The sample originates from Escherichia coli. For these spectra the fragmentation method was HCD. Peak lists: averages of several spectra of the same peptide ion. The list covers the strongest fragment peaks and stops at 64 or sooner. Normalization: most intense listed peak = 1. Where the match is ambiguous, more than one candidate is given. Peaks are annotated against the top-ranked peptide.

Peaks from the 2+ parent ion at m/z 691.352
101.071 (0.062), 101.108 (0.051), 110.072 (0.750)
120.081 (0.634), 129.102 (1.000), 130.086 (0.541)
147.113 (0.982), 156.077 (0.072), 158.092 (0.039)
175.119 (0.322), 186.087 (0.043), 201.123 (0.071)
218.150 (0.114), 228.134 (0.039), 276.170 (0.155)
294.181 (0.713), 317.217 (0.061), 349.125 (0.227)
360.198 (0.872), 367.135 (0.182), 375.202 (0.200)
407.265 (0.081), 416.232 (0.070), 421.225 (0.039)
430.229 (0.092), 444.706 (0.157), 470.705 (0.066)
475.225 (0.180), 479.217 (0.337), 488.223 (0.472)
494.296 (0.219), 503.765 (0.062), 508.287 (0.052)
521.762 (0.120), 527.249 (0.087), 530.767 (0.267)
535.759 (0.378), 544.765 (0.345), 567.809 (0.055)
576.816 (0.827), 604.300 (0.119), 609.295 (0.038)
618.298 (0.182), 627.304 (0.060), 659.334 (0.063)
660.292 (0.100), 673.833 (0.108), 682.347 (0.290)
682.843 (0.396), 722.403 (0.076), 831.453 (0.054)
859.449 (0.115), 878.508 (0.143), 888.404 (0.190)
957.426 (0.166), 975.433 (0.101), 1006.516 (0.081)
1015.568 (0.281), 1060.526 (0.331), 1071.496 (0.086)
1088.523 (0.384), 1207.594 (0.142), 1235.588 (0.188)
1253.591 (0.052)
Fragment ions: 101.11 is imm K, 110.07 is imm H, 120.08 is imm F, 129.10 is y1-H2O, 130.09 is y1-NH3, 147.11 is y1, 201.12 is SL internal, 276.17 is y2-H2O, 294.18 is y2, 349.13 is b3-H2O, 367.14 is b3, 407.27 is y3, 444.71 is b7^2, 479.22 is b8-H2O^2, 488.22 is b8^2, 494.30 is y4, 508.29 is y8^2, 535.76 is b9-H2O^2, 544.77 is b9^2, 567.81 is y9-H2O^2, 576.82 is y9^2, 609.30 is b10-H2O^2, 618.30 is b10^2, 660.29 is b5, 682.35 is prec-H2O^2, 682.84 is prec-NH3^2, 722.40 is y6, 878.51 is y7, 888.40 is b7, 957.43 is b8-H2O, 975.43 is b8, 1015.57 is y8, 1060.53 is a9, 1071.50 is b9-NH3, 1088.52 is b9, 1207.59 is a10, 1235.59 is b10
ID: NDHHRVESLFK, 99%
Modifications: none | Molecular formula: C60H92N20O18 | Calculated monoisotopic mass: 1380.6898 Da | Protein match: Histidine biosynthesis bifunctional protein HisB (hisB, P06987) | Position in protein: 321-331 | Organism: Escherichia coli | Order taken from the database: N1-D2, V6-E7